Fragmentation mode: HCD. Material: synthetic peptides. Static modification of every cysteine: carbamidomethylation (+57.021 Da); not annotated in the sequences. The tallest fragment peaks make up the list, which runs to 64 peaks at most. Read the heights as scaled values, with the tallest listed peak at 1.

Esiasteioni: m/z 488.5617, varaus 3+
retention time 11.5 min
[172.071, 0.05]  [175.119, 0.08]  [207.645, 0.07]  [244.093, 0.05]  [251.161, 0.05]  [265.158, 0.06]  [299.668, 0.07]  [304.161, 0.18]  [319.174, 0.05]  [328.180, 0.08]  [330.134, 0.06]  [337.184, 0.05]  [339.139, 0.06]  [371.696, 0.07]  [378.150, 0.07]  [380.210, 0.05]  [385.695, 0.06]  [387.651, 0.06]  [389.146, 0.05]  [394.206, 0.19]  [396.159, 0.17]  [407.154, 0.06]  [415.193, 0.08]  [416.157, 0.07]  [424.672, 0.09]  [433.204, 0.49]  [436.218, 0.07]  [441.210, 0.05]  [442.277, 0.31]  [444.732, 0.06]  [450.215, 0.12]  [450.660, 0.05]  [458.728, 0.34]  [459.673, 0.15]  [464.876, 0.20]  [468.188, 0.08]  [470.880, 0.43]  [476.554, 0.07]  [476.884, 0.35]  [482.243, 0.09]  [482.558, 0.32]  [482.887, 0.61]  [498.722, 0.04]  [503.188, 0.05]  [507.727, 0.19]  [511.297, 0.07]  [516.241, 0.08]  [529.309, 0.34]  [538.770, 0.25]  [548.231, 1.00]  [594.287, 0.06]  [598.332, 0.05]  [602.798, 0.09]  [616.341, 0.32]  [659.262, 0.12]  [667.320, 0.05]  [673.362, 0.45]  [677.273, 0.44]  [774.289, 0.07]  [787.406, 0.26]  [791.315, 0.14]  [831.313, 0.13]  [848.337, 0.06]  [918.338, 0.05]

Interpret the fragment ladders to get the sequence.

The precursor is at m/z 488.5617, its charge is 3+, and its neutral mass is 1462.663 Da.

Here is the y series, read from the C-terminus and starting from water plus a proton (19.018):
y1 175.119: +156.101 = R
y2 304.161: +129.042 = E
y3 433.204: +129.043 = E
y4 548.231: +115.027 = D
y5 677.273: +129.042 = E
y6 791.315: +114.042 = N
y7 848.337: +57.022 = G
Delta (MH+ - last y): 615.33 = a gap (residues unknown)

b series, N-terminal residue first, counted from a proton (1.007):
b(n) 442.277: +441.270 = a gap (residues unknown)
b(n) 529.309: +87.032 = S
b(n) 616.341: +87.032 = S
b(n) 673.362: +57.021 = G
b(n) 787.406: +114.044 = N

Together the steps give <gap 441.270>SSGNEDEER, with each open stretch written as its mass.

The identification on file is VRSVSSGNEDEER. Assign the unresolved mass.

The gap of 441.270 is VRSV, calculated 441.270.
Calculated mass 1462.665 Da; observed 1462.663 Da.

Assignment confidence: 99%
Fragment ions: {"y4": 548.231, "prec-NH3^3": 482.887, "y3": 433.204, "b7": 673.362, "y5": 677.273, "b9^2": 458.728, "b5": 529.309, "b6": 616.341, "prec-H2O^3": 482.558, "b4": 442.277, "b8": 787.406, "b8^2": 394.206, "b10-NH3^2": 507.727, "y2": 304.161, "y6^2": 396.159, "y8-NH3^2": 459.673, "y6": 791.315, "y7-NH3": 831.313, "y5-H2O": 659.262, "b9-NH3^2": 450.215, "y7^2": 424.672, "b7-H2O^2": 328.180, "y1": 175.119, "b10^2": 516.241, "y8^2": 468.188, "y3-H2O": 415.193, "b6-H2O^2": 299.668, "b5-H2O": 511.297, "y7-NH3^2": 416.157, "y6-NH3": 774.289, "b5^2": 265.158, "y7": 848.337, "y6-NH3^2": 387.651, "b8-NH3^2": 385.695, "y5-H2O^2": 330.134, "y5^2": 339.139, "y9-NH3^2": 503.188, "int. GN": 172.071, "b7^2": 337.184, "b6-H2O": 598.332, "y8-NH3": 918.338, "int. NE": 244.093}